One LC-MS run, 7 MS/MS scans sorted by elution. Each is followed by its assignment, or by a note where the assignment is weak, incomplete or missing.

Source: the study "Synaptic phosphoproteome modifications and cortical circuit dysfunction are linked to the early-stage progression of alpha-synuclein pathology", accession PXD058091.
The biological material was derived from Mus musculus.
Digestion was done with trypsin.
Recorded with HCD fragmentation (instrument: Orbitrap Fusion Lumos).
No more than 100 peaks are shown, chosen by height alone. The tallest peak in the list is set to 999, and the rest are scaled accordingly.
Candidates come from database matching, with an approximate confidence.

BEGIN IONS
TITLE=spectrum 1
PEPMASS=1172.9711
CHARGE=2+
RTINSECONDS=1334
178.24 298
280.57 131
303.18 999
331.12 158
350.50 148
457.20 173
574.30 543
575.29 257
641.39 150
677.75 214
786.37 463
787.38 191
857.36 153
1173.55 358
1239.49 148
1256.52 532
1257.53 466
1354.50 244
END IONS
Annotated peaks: 303.18 -> y2+ +QR | 574.30 -> y5+ +GVD | 786.37 -> y7+ +PD | 1354.50 -> y12+ | 677.75 -> y12++ | 1256.52 -> y12-H3PO4+ | 331.12 -> b4-H2O+ | 457.20 -> internal-PSSNA | 575.29 -> y5+ 13C | 787.38 -> y7+ 13C | 1257.53 -> y12-H3PO4+ 13C
Top candidate: SSSSVSPSSNAPGSC[Carbamidomethyl]S[Phospho]PDGVDQR, 0.50; else SSSSVSPSSNAPGS[Phospho]C[Carbamidomethyl]SPDGVDQR, 0.10

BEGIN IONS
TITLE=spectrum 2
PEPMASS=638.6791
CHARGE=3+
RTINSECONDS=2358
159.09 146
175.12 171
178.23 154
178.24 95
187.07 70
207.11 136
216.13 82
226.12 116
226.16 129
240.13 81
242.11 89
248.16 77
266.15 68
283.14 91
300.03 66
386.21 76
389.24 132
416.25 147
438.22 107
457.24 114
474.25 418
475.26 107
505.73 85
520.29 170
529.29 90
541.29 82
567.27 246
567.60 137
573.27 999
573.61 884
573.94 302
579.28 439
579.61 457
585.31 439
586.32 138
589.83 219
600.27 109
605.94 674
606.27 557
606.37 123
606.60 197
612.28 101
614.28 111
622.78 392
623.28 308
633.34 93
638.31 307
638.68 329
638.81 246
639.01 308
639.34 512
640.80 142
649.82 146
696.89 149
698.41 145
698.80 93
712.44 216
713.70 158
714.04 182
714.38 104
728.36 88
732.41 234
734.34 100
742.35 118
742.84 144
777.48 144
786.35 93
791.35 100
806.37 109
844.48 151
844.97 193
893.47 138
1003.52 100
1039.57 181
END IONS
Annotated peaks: 248.16 -> y2+ +TK | 416.25 -> y4+ +PA | 1039.57 -> y10+ | 520.29 -> y10++ | 893.47 -> y16++ | 226.16 -> b2+ +KP | 438.22 -> b7++ | 844.48 -> y16-H3PO4++ | 389.24 -> b7-H3PO4++ | 638.68 -> p+++ | 639.01 -> p+++ 13C
Top candidate: KPNVIRS[Phospho]PPSLQTPATK, 0.90

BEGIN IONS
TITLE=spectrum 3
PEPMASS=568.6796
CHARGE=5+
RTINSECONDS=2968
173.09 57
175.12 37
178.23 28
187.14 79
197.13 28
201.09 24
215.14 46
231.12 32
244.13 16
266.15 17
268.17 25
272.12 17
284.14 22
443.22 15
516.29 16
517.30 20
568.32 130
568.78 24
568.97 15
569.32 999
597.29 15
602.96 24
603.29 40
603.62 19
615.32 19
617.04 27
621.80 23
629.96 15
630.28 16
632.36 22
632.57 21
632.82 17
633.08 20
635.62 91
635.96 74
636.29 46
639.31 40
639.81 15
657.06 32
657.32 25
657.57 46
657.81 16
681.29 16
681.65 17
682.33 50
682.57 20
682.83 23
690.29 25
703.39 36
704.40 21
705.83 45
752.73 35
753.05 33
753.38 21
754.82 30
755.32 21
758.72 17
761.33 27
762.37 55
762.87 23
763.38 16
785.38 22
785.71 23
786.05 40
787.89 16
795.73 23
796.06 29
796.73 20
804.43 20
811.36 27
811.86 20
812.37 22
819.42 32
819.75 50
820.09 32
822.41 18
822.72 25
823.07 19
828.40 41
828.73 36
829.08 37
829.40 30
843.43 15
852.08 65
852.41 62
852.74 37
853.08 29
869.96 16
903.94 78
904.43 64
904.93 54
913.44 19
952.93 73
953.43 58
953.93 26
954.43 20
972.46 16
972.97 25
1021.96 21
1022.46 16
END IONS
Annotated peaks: 175.12 -> y1+ +R | 443.22 -> y3+ +MH | 690.29 -> y5+ +SC[Carbamidomethyl] | 761.33 -> y6+ +A | 754.82 -> y12++ | 811.36 -> y13++ +I | 952.93 -> y15++ +PW | 635.62 -> y15+++ | 785.38 -> y19+++ | 828.40 -> y20+++ +E | 852.08 -> y21+++ +A | 215.14 -> b2+ +IT | 705.83 -> y12-H3PO4++ | 762.37 -> y13-H3PO4++ | 903.94 -> y15-H3PO4++ | 197.13 -> b2-H2O+ | 268.17 -> b3-H2O+ | 187.14 -> a2+ | 244.13 -> internal-TAA | 272.12 -> internal-AAE | 635.96 -> y15+++ 13C | 636.29 -> y15+++ 13C2 | 755.32 -> y12++ 13C | 762.87 -> y13-H3PO4++ 13C | 785.71 -> y19+++ 13C | 811.86 -> y13++ 13C | 828.73 -> y20+++ 13C | 852.41 -> y21+++ 13C | 852.74 -> y21+++ 13C2 | 853.08 -> y21+++ 13C3 | 953.43 -> y15++ 13C | 953.93 -> y15++ 13C2 | 954.43 -> y15++ 13C3
Top candidate: ITAAEALKHPWISHRS[Phospho]TVASC[Carbamidomethyl]MHR, 0.50; else ITAAEALKHPWISHRST[Phospho]VASC[Carbamidomethyl]MHR, 0.30; else ITAAEALKHPWIS[Phospho]HRSTVASC[Carbamidomethyl]MHR, 0.20

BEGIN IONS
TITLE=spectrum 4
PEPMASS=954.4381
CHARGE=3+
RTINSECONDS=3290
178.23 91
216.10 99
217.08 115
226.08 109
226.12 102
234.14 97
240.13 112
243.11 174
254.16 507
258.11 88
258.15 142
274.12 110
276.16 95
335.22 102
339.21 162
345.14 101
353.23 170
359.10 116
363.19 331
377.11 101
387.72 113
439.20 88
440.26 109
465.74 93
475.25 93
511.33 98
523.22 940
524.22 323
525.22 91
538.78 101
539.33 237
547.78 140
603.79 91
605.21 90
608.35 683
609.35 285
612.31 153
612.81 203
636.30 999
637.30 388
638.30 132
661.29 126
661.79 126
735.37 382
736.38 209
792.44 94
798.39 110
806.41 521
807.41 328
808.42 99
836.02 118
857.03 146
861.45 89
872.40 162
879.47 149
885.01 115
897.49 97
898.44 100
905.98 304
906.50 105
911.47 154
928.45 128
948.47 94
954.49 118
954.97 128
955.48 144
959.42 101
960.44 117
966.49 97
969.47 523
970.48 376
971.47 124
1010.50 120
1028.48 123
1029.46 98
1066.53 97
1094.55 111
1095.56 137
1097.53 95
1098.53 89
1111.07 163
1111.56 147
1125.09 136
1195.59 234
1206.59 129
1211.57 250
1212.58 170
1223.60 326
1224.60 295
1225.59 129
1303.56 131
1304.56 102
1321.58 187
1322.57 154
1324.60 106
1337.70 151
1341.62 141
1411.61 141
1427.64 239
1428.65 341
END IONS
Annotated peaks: 276.16 -> y2+ +EK | 363.19 -> y3+ +S | 523.22 -> y4+ +C[Carbamidomethyl] | 636.30 -> y5+ +I | 735.37 -> y6+ +V | 806.41 -> y7+ +A | 969.47 -> y8+ +Y | 1097.53 -> y9+ +Q | 1211.57 -> y10+ +N | 1427.64 -> y12+ +SE | 254.16 -> b2+ +RP | 353.23 -> b3+ +V | 440.26 -> b4+ +S | 539.33 -> b5+ +V | 1321.58 -> b12+ | 661.29 -> b12++ | 258.15 -> y2-H2O+ | 335.22 -> b3-H2O+ | 608.35 -> b6-H3PO4+ | 792.44 -> b8-H3PO4+ | 872.40 -> b8-H2O+ | 879.47 -> b9-H3PO4+ | 959.42 -> b9-H2O+ | 966.49 -> b10-H3PO4+ | 1094.55 -> b11-H3PO4+ | 547.78 -> b11-H3PO4++ | 1223.60 -> b12-H3PO4+ | 1303.56 -> b12-H2O+ | 612.31 -> b12-H3PO4++ | 511.33 -> a5+ | 216.10 -> internal-SQ | 217.08 -> internal-SE | 243.11 -> internal-NQ | 258.11 -> internal-QE | 274.12 -> internal-IC[Carbamidomethyl] | 345.14 -> internal-SQE | 359.10 -> internal-C[Carbamidomethyl]SE-H2O | 377.11 -> internal-C[Carbamidomethyl]SE | 524.22 -> y4+ 13C | 525.22 -> y4+ 13C2 | 609.35 -> b6-H3PO4+ 13C | 612.81 -> b12-H3PO4++ 13C | 637.30 -> y5+ 13C | 661.79 -> b12++ 13C | 736.38 -> y6+ 13C | 807.41 -> y7+ 13C | 970.48 -> y8+ 13C | 1095.56 -> b11-H3PO4+ 13C | 1098.53 -> y9+ 13C | 1212.58 -> y10+ 13C | 1224.60 -> b12-H3PO4+ 13C | 1304.56 -> b12-H2O+ 13C | 1322.57 -> b12+ 13C | 1428.65 -> y12+ 13C
Top candidate: RPVSVS[Phospho]PSSSQEISENQYAVIC[Carbamidomethyl]SEK, 0.99

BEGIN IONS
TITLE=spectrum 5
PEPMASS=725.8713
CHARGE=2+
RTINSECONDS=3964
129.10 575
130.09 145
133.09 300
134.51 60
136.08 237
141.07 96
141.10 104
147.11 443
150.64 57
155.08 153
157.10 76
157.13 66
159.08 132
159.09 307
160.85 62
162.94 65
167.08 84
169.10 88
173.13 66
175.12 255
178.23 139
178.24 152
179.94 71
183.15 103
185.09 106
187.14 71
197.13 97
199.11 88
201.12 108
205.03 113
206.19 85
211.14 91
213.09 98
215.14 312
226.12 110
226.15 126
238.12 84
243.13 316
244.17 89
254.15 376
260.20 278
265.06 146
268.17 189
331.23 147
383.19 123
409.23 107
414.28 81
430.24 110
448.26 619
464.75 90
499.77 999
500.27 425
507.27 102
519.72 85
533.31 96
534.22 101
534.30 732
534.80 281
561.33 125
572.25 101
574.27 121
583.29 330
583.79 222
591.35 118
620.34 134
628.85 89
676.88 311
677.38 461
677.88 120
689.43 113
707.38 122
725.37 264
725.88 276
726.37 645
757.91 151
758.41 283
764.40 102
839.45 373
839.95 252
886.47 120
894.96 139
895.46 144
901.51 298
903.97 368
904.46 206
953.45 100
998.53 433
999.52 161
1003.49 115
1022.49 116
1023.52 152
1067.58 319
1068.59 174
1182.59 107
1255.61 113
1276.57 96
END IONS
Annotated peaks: 147.11 -> y1+ +K | 448.26 -> y4+ +PGF | 561.33 -> y5+ +L | 689.43 -> y6+ +K | 901.51 -> y8+ +PD | 583.29 -> y10++ +PS[Phospho] | 1003.49 -> b9+ | 129.10 -> y1-H2O+ | 130.09 -> y1-NH3+ | 430.24 -> y4-H2O+ | 1067.58 -> y10-H3PO4+ | 534.30 -> y10-H3PO4++ | 574.27 -> y10-H2O++ | 155.08 -> b2-H2O+ | 268.17 -> b3-H2O+ | 676.88 -> p-H3PO4++ | 534.80 -> y10-H3PO4++ 13C | 583.79 -> y10++ 13C | 677.38 -> p-H3PO4++ 13C | 677.88 -> p-H3PO4++ 13C2 | 1068.59 -> y10-H3PO4+ 13C
Top candidate: ATLPS[Phospho]PDKLPGFK, 0.99

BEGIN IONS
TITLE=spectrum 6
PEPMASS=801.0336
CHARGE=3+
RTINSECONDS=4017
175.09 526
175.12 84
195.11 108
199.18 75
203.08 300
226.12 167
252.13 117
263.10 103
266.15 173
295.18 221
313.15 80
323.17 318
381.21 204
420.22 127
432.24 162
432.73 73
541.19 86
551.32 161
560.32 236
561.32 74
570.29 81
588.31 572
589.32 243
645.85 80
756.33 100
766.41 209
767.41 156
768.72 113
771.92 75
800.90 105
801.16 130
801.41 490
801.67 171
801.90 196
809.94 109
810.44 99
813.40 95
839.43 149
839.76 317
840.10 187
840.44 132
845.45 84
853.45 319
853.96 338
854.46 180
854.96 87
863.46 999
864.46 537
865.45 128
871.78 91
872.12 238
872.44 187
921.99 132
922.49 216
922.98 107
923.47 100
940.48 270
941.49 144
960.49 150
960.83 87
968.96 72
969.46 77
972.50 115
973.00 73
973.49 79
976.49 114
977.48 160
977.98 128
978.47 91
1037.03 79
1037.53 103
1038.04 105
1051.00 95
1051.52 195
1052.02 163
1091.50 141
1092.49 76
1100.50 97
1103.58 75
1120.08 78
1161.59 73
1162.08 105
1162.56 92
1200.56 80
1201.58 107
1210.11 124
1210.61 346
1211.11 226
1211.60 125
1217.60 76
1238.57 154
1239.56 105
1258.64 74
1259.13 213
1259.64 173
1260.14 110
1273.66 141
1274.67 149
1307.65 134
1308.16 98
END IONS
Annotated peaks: 381.21 -> y3+ +SFK | 551.32 -> y5+ +GL | 766.41 -> y7+ +SQ | 863.46 -> y8+ +P | 432.24 -> y8++ | 1200.56 -> y11+ +S[Phospho]GL | 968.96 -> y17++ | 203.08 -> b2+ +AM | 845.45 -> y8-H2O+ | 1217.60 -> y12-H3PO4+ | 977.48 -> y18-H3PO4++ | 1051.00 -> y19-H3PO4++ | 1091.50 -> y19-NH3++ | 175.09 -> a2+ | 313.15 -> internal-PSQ | 541.19 -> internal-FDYD | 432.73 -> y8++ 13C | 767.41 -> y7+ 13C | 864.46 -> y8+ 13C | 969.46 -> y17++ 13C | 977.98 -> y18-H3PO4++ 13C | 978.47 -> y18-H3PO4++ 13C2
Top candidate: AMFDYDKSKDS[Phospho]GLPSQGLSFK, 0.90; else AMFDYDKS[Phospho]KDSGLPSQGLSFK, 0.05

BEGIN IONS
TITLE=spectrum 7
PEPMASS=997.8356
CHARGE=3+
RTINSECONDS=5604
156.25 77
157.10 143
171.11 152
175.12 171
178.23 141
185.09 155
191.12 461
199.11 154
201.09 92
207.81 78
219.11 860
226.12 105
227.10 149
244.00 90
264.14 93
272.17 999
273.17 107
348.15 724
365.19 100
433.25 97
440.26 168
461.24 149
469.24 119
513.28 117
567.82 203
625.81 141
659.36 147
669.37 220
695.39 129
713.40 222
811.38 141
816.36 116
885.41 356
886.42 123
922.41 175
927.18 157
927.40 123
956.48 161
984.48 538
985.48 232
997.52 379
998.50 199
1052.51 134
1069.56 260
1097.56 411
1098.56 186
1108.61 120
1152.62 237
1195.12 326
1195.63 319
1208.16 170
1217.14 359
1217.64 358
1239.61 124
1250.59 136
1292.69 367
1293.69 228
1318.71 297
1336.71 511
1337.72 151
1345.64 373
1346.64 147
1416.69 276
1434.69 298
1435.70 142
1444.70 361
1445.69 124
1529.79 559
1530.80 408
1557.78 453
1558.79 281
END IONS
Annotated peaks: 175.12 -> y1+ +R | 272.17 -> y2+ +P | 811.38 -> y7+ | 1052.51 -> y9+ +LQ | 1250.59 -> y11+ +PT | 625.81 -> y11++ | 1434.69 -> y13+ +PS | 219.11 -> b2+ +FA | 348.15 -> b3+ +E | 461.24 -> b4+ +L | 1345.64 -> b11+ | 1444.70 -> b12+ +V | 1557.78 -> b13+ +L | 513.28 -> y5-H3PO4+ | 713.40 -> y7-H3PO4+ | 922.41 -> y8-NH3+ | 1152.62 -> y11-H3PO4+ | 1336.71 -> y13-H3PO4+ | 1416.69 -> y13-H2O+ | 1529.79 -> y14-H2O+ | 1217.14 -> y22-H3PO4++ | 1069.56 -> b9-H2O+ | 191.12 -> a2+ | 433.25 -> a4+ | 157.10 -> internal-PS-CO | 171.11 -> internal-PT-CO | 185.09 -> internal-PS | 199.11 -> internal-PT | 201.09 -> internal-AE | 227.10 -> internal-PE | 273.17 -> y2+ 13C | 1217.64 -> y22-H3PO4++ 13C | 1337.72 -> y13-H3PO4+ 13C | 1346.64 -> b11+ 13C | 1435.70 -> y13+ 13C | 1445.69 -> b12+ 13C | 1530.80 -> y14-H2O+ 13C | 1558.79 -> b13+ 13C
Top candidate: FAELPEFRPEEVLPSPTLQSLATS[Phospho]PR, 0.80; else FAELPEFRPEEVLPSPTLQSLAT[Phospho]SPR, 0.05